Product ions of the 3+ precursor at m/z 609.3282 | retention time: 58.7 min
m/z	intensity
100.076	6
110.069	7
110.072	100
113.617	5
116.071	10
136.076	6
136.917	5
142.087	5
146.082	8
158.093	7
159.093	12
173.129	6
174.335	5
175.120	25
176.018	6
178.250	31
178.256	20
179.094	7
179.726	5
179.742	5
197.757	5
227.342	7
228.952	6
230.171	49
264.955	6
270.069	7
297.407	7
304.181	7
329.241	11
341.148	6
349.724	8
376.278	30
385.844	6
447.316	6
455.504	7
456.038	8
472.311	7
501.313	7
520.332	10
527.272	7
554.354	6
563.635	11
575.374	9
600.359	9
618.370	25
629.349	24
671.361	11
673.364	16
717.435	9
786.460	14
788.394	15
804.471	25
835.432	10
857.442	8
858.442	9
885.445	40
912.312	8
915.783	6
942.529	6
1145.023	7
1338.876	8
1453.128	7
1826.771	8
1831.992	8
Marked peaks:
175.120	y1 +R
673.364	y5
788.394	y6 +D
885.445	y7 +P
329.241	b1 +[+229.1629]-V
618.370	b4 +TTS
717.435	b5 +V
804.471	b6 +S
158.093	y1-NH3
600.359	b4-H2O
786.460	b6-H2O
341.148	internal PDQ
110.072	imm H
230.171	cleaved tag
Call: [+229.1629]-VTTSVSHPDQEQLR
Chance of being right: 99%
PTMs: a TMT 6/10/11-plex tag on the N-terminus
Formula: C74[13C]4H129N22[15N]O27
Monoisotopic mass: 1824.9533 Da
Precursor mass error: +5.2 ppm
Matched intensity: 44%
Cleavages seen: 8 of 13
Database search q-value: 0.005
Neutral mass: 1824.963 Da
Residues the ladder does not order: T2-S4, Q10-L13

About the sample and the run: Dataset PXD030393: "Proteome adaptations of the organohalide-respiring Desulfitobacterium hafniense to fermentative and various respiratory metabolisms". This sample is of Desulfitobacterium hafniense DCB-2 origin. Recorded for this sample: strain: DCB-2; material: cells; extract: OFF-Gel peptide fraction; fraction: 05. Proteolytic enzyme: trypsin. Recorded with HCD fragmentation (instrument: Orbitrap Fusion Lumos).